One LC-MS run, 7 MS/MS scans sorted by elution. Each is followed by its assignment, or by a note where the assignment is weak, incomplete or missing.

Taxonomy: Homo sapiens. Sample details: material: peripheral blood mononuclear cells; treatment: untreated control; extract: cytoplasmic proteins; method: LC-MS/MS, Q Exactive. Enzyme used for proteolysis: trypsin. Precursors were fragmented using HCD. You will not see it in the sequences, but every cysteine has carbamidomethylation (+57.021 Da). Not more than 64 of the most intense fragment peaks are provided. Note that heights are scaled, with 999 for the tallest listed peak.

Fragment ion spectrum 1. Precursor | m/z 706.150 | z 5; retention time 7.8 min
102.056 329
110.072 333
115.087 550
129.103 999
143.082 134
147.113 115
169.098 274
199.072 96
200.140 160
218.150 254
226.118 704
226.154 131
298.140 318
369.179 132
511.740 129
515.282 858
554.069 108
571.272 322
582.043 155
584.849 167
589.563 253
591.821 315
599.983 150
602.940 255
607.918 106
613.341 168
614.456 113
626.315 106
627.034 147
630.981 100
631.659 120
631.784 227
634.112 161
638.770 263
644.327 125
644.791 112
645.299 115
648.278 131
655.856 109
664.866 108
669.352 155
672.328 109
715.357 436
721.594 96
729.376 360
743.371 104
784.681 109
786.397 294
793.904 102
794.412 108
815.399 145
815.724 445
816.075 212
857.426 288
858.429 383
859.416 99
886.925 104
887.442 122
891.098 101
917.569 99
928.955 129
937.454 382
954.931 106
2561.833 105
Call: AKEKDKKAEGAATEEEGTPKESEPQAAAEPAEAK with an M+1 precursor
Reliability: 90%
Mods: none
Peaks accounted for: {"129.103": "y1-H2O", "515.282": "y5", "715.357": "y7", "858.429": "b16++", "937.454": "b18++", "729.376": "b14++", "102.056": "E immonium", "571.272": "int. PKESE", "298.140": "int. AEP", "786.397": "y8", "857.426": "y9", "218.150": "y2", "200.140": "b2", "815.399": "b23+++", "369.179": "int. AAEP", "928.955": "b18-NH3++", "644.327": "y6", "147.113": "y1", "655.856": "b13-H2O++", "794.412": "b15++ 13C", "664.866": "b13++", "626.315": "y6-H2O", "886.925": "b17++", "743.371": "b21+++", "793.904": "b15++"}

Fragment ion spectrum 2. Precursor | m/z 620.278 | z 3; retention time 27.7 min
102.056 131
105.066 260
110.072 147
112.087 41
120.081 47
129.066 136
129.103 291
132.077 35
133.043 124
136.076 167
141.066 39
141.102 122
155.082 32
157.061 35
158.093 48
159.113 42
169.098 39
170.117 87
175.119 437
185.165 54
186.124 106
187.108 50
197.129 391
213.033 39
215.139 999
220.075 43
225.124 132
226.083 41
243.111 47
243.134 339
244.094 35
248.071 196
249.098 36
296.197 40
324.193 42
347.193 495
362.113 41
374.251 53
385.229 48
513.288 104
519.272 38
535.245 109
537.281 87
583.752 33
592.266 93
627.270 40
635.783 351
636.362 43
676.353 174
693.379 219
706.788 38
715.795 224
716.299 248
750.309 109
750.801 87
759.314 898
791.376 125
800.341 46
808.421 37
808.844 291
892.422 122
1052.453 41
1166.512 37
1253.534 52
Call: ELVSCSNCTDYQARR
Reliability: 99%
Mods: only the fixed ones
Peaks accounted for: {"215.139": "a2", "759.314": "y12++", "347.193": "y5++", "175.119": "y1", "635.783": "y10++", "243.134": "b2", "808.844": "y13++", "716.299": "y11++ 13C", "715.795": "y11++", "693.379": "y5", "248.071": "int. SC", "676.353": "y5-NH3", "136.076": "Y immonium", "225.124": "b2-H2O", "102.056": "a1", "791.376": "y6-NH3", "133.043": "C(cam) immonium", "892.422": "y7-NH3", "535.245": "y8++", "750.309": "y12-H2O++", "513.288": "y4-NH3", "592.266": "y9++", "750.801": "y12-NH3++", "1253.534": "y10-NH3", "187.108": "int. VS", "385.229": "y3-NH3", "158.093": "y1-NH3", "800.341": "y13-NH3++", "220.075": "int. SC-CO", "159.113": "int. VS-CO", "324.193": "b3-H2O", "1052.453": "y8-NH3", "362.113": "int. CSN", "112.087": "R-NH3 immonium", "627.270": "y10-NH3++", "169.098": "int. VS-H2O", "706.788": "y11-H2O++", "583.752": "y9-NH3++"}

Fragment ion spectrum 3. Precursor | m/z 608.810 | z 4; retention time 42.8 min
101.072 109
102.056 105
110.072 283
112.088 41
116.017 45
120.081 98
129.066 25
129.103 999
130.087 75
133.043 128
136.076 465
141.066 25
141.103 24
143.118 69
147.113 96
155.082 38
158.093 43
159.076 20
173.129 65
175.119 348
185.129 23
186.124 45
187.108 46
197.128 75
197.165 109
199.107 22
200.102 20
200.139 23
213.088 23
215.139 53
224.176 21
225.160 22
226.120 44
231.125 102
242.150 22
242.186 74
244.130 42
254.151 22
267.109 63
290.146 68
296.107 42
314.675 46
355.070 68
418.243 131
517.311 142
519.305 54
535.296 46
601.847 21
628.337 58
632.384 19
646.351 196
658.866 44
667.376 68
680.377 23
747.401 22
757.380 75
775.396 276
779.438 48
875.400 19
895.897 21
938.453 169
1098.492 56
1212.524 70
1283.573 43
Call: KLTGIKHELQANCYEEVKDR with an M+1 precursor
Reliability: 80%
Alternative assignments: KLTGIKHELQ[+0.9840]ANCYEEVKDR - 10%
Peaks accounted for (best match): {"136.076": "Y immonium", "175.119": "y1", "110.072": "H immonium", "775.396": "y6", "646.351": "y5", "938.453": "y7", "517.311": "y4", "418.243": "y3", "133.043": "C(cam) immonium", "101.072": "Q immonium", "102.056": "E immonium", "197.128": "int. LT-H2O", "757.380": "y6-H2O", "242.186": "b2", "1212.524": "y9", "290.146": "y2", "667.376": "b12++", "267.109": "int. HE", "628.337": "y5-H2O", "1098.492": "y8", "215.139": "int. LT", "314.675": "y5-H2O++", "658.866": "b12-NH3++", "158.093": "y1-NH3", "1283.573": "y10", "244.130": "int. KD", "112.088": "R-NH3 immonium", "141.066": "int. TG-H2O", "225.160": "b2-NH3", "242.150": "int. LQ", "747.401": "b13++", "224.176": "b2-H2O", "601.847": "b11-NH3++", "200.102": "int. QA", "159.076": "int. TG"}

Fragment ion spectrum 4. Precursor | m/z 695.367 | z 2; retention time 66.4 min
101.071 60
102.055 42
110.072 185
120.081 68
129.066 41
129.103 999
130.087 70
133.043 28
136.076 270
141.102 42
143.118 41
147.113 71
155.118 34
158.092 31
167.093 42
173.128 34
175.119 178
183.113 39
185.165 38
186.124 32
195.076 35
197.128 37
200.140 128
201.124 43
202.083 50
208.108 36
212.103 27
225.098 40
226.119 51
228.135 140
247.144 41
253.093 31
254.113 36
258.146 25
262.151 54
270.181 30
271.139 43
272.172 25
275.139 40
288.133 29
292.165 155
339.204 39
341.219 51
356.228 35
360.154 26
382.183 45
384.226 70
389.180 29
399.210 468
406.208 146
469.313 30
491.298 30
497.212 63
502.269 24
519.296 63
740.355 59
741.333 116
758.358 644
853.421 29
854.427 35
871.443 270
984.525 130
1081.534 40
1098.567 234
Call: YKNILPFDHSR
Reliability: 99%
Mods: none
Peaks accounted for: {"758.358": "y6", "399.210": "y3", "871.443": "y7", "136.076": "Y immonium", "1098.567": "y9", "110.072": "H immonium", "175.119": "y1", "292.165": "b2", "406.208": "b3", "228.135": "int. NI", "984.525": "y8", "200.140": "int. NI-CO", "741.333": "y6-NH3", "120.081": "F immonium", "519.296": "b4", "497.212": "y4-NH3", "262.151": "y2", "341.219": "int. NIL", "382.183": "y3-NH3", "275.139": "b2-NH3", "225.098": "int. HS", "1081.534": "y9-NH3", "356.228": "int. KNI", "158.092": "y1-NH3", "253.093": "int. DH", "491.298": "a4", "469.313": "int. KNIL", "389.180": "b3-NH3", "360.154": "int. PFD", "502.269": "b4-NH3"}

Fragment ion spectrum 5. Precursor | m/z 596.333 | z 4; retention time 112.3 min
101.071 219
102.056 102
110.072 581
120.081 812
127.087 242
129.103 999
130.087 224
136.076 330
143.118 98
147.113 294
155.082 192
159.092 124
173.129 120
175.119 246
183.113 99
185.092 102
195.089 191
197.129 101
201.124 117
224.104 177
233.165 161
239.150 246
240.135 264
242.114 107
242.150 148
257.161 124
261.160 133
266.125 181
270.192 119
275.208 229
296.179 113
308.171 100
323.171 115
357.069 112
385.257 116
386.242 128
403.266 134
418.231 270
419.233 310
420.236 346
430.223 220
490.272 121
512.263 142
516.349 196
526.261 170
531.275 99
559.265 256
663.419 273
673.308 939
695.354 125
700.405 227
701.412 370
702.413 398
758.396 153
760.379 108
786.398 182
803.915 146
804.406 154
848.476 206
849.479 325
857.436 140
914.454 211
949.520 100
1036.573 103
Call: RLCENIAGHLKDAQIFIQKK
Reliability: 99%
Mods: only the fixed ones
Peaks accounted for: {"129.103": "y1-H2O", "673.308": "b5", "120.081": "F immonium", "110.072": "H immonium", "147.113": "y1", "663.419": "y5", "559.265": "b4", "127.087": "b2-NH3++", "275.208": "y2", "130.087": "y1-NH3", "430.223": "b3", "101.071": "Q immonium", "914.454": "b8", "516.349": "y4", "786.398": "b6", "266.125": "int. AGH", "526.261": "b9++", "758.396": "a6", "242.150": "int. IAG", "803.915": "b14++", "857.436": "b7", "403.266": "y3", "386.242": "y3-NH3", "695.354": "b12-H2O++", "270.192": "b2", "385.257": "y3-H2O", "102.056": "E immonium", "308.171": "int. GHL", "531.275": "a4"}

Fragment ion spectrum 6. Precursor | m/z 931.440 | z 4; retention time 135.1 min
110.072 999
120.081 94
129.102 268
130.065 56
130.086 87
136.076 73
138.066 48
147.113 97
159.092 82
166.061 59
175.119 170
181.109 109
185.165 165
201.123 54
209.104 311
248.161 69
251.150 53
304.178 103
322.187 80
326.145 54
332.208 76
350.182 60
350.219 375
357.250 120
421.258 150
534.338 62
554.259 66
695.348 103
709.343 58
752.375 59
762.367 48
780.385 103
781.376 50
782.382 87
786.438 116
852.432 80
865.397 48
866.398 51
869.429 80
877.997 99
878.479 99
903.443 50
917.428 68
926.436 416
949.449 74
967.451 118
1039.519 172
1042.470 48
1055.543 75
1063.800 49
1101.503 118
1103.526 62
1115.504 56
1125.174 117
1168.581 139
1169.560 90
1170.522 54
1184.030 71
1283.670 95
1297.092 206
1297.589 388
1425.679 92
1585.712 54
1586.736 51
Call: VIHALGQSWHPEHFVCTHCKEEIGSSPFFER with an M+1 precursor
Reliability: 85%
Alternative assignments: VIHALGQ[+0.9840]SWHPEHFVCTHCKEEIGSSPFFER - 5%
Mods: only the fixed ones
Peaks accounted for (best match): {"110.072": "H immonium", "926.436": "y8", "1297.589": "y11", "350.219": "b3", "209.104": "int. HA", "1297.092": "y21++", "1039.519": "y9", "175.119": "y1", "185.165": "a2", "421.258": "b4", "1168.581": "y10", "181.109": "int. HA-CO", "695.348": "y5", "120.081": "F immonium", "1425.679": "y12", "782.382": "y6", "159.092": "W immonium", "869.429": "y7", "322.187": "int. IHA", "332.208": "b3-H2O", "1184.030": "y19++", "534.338": "b5", "1115.504": "y18++", "1585.712": "y13", "1170.522": "y29+++", "251.150": "int. IH"}

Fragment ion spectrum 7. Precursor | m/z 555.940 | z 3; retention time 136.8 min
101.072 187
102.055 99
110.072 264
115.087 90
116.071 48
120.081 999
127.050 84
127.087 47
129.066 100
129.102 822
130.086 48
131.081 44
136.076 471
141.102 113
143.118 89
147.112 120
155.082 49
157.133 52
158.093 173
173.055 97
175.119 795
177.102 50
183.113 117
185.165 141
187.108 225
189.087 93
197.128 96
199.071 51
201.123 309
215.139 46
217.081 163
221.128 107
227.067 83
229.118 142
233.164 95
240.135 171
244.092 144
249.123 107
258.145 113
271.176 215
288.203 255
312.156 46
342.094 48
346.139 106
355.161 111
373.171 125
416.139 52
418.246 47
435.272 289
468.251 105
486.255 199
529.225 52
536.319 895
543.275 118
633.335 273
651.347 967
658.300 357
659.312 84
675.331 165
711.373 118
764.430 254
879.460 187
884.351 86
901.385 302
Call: KEDLGDQDLDTFLR with an M+1 precursor
Reliability: 90%
Mods: none
Peaks accounted for: {"120.081": "F immonium", "651.347": "y5", "536.319": "y4", "175.119": "y1", "658.300": "b6", "201.123": "int. DL-CO", "901.385": "b8", "435.272": "y3", "633.335": "y5-H2O", "288.203": "y2", "764.430": "y6", "271.176": "y2-NH3", "486.255": "b4", "101.072": "Q immonium", "879.460": "y7", "158.093": "y1-NH3", "240.135": "b2-H2O", "217.081": "int. DT", "244.092": "int. DQ", "229.118": "int. DL", "373.171": "b3", "543.275": "b5", "258.145": "b2", "355.161": "b3-H2O", "249.123": "int. TF", "221.128": "int. TF-CO", "468.251": "b4-H2O", "102.055": "E immonium", "173.055": "int. GD", "189.087": "int. DT-CO", "416.139": "int. GDQD", "199.071": "int. DT-H2O", "418.246": "y3-NH3"}